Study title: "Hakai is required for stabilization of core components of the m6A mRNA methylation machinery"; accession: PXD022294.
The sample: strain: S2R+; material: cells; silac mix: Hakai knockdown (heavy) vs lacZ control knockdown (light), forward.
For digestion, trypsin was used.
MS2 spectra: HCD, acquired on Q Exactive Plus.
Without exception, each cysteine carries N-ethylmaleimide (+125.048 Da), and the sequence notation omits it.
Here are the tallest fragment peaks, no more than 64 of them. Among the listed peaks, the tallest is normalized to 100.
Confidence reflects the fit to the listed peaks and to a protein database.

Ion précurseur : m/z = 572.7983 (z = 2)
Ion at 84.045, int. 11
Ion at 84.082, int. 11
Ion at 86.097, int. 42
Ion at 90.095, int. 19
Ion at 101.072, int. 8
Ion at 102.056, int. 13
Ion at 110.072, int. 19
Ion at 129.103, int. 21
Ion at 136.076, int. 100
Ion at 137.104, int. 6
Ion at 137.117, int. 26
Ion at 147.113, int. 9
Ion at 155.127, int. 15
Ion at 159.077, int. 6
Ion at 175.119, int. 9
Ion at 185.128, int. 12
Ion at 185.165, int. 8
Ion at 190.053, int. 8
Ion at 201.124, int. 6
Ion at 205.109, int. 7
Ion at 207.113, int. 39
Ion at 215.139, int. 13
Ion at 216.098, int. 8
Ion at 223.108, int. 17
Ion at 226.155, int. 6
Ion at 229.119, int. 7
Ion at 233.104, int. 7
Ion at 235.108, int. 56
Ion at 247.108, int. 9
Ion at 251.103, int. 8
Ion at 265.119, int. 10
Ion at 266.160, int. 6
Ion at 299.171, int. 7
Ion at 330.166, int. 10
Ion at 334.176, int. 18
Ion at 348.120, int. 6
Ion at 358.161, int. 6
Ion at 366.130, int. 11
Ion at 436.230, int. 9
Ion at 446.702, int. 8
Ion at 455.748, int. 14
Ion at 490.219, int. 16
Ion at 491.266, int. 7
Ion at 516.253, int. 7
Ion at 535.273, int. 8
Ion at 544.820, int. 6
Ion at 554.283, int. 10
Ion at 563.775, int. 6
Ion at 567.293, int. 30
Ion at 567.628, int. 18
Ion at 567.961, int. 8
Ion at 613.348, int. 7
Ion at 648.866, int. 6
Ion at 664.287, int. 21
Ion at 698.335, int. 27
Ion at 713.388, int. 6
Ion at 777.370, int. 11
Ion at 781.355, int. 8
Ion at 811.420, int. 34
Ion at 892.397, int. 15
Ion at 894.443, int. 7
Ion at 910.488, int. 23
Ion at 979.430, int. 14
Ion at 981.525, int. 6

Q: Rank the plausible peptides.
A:
1) YAVLYNHEK[Label:13C(6)15N(2)] | 99%

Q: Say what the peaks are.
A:
mz,ion
155.13,y1
535.27,y4
698.34,y5
811.42,y6
910.49,y7
455.75,y7++
981.53,y8
491.27,y8++
235.11,b2
334.18,b3
137.12,y1-H2O
266.16,y2-H2O
207.11,a2
84.05,imm E-H2O
86.10,imm L/I
102.06,imm E
110.07,imm H
136.08,imm Y